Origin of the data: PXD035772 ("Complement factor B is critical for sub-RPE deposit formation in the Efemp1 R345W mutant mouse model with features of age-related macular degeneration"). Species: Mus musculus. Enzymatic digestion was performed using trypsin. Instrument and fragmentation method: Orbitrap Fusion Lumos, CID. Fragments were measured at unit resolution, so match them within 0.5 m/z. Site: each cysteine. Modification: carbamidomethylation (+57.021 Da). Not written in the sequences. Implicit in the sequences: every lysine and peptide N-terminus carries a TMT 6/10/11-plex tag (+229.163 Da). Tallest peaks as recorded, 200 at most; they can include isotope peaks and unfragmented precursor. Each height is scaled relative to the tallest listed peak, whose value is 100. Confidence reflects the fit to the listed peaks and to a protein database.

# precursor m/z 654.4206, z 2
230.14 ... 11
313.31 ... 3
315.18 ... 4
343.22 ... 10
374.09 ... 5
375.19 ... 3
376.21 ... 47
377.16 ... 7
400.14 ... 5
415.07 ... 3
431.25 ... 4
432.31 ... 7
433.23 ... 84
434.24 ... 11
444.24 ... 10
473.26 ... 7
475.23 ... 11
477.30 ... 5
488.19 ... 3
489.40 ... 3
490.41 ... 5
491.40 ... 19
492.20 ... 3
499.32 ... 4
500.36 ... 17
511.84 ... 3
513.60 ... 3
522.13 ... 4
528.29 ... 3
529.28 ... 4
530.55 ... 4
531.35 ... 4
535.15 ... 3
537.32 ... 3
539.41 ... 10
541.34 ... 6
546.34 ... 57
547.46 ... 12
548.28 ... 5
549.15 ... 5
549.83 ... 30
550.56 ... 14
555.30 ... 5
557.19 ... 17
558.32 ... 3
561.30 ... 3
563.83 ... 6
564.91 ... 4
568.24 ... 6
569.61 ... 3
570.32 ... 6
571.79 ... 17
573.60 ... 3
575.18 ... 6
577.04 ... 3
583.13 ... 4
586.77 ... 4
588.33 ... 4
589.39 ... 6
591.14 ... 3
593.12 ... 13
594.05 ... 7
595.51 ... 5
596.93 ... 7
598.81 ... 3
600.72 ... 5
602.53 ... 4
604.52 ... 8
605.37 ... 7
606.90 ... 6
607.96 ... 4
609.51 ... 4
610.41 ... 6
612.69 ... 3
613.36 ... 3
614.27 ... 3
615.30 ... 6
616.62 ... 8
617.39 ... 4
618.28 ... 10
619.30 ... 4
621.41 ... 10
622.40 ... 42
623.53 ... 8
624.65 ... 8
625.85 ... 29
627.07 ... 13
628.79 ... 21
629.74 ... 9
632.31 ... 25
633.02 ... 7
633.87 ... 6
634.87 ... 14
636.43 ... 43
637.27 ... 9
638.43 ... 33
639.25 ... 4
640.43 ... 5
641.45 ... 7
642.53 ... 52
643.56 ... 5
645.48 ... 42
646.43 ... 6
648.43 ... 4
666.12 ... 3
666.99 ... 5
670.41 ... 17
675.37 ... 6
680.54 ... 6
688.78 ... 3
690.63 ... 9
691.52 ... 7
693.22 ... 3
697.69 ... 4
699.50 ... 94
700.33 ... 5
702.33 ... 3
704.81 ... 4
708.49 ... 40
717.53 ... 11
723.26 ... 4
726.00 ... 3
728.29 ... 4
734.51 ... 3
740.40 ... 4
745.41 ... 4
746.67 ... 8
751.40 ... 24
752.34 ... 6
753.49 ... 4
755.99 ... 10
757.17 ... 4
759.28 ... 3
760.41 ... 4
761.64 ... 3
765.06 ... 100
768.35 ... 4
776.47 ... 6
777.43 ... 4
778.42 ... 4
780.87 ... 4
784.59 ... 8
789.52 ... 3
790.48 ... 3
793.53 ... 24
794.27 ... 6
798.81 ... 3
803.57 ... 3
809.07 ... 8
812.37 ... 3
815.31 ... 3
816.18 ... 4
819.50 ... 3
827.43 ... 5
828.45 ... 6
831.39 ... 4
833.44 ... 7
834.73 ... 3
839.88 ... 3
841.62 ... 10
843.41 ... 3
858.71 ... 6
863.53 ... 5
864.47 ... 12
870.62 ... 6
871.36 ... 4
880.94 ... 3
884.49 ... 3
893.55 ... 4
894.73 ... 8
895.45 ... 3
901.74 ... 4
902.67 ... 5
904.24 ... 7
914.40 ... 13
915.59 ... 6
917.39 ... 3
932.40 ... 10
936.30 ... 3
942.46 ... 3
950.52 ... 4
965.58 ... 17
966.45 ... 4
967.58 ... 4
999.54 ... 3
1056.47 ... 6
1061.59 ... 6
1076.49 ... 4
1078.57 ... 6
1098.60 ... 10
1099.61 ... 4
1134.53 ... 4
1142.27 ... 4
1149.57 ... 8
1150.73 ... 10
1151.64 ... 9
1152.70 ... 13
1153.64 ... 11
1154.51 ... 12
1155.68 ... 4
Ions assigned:
a1	315.18
b1	343.22
y1	376.21
y1 isotope	377.16
y5 2+	433.23
b2	444.24
y2	491.40
y2 isotope	492.20
b3-H2O	539.41
b3	557.19
b3 isotope	558.32
y3	638.43
y3 isotope	639.25
p-H2O 2+	645.48
b4	670.41
y4	751.40
y4 isotope	752.34
y5	864.47
b6	932.40
y6	965.58
y6 isotope	966.45
Peptide: LTILFDK (confidence 0.80); alternatively LTLLFDK (confidence 0.20)